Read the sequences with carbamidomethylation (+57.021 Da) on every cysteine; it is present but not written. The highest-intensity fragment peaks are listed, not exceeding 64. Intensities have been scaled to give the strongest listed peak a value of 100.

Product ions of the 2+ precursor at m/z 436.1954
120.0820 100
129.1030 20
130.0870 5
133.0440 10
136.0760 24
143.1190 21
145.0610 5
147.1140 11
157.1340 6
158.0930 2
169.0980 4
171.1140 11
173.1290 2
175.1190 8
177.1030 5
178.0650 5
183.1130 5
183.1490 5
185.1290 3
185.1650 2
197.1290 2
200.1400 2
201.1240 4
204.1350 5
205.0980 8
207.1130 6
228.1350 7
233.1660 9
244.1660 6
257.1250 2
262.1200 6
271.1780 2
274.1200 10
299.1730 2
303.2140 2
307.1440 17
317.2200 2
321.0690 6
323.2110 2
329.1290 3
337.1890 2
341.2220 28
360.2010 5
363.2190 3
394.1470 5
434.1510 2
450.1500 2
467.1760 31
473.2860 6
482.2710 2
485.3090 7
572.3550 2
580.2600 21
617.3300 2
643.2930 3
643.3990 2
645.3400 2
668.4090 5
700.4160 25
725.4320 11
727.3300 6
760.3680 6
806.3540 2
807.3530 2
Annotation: {"147.1140": "y1 +K", "307.1440": "y2 +C", "467.1760": "y3 +C", "580.2600": "y4 +L", "727.3300": "y5 +F", "145.0610": "b2 +GS", "129.1030": "y1-H2O", "130.0870": "y1-NH3", "450.1500": "y3-NH3", "274.1200": "b3-H2O", "434.1510": "internal LCC", "120.0820": "F immonium", "133.0440": "C(cam) immonium"}
Putative peptide: GSFLCCK, confident
Mods: only the fixed ones; Share of listed intensity explained: 45%; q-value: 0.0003

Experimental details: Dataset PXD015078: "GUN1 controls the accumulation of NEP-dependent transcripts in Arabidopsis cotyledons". The sample derives from Arabidopsis thaliana. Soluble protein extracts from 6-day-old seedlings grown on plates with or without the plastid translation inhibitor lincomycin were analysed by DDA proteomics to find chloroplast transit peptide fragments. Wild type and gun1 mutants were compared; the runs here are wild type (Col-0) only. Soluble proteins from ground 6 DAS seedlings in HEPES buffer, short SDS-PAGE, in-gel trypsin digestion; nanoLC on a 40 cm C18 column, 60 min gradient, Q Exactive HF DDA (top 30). Conditions of this sample: strain: Col-0; genotype: wild type; material: seedlings (cotyledons); treatment: none (no lincomycin); time: 6 days after sowing; extract: soluble protein fraction. Proteins were cut into peptides with trypsin.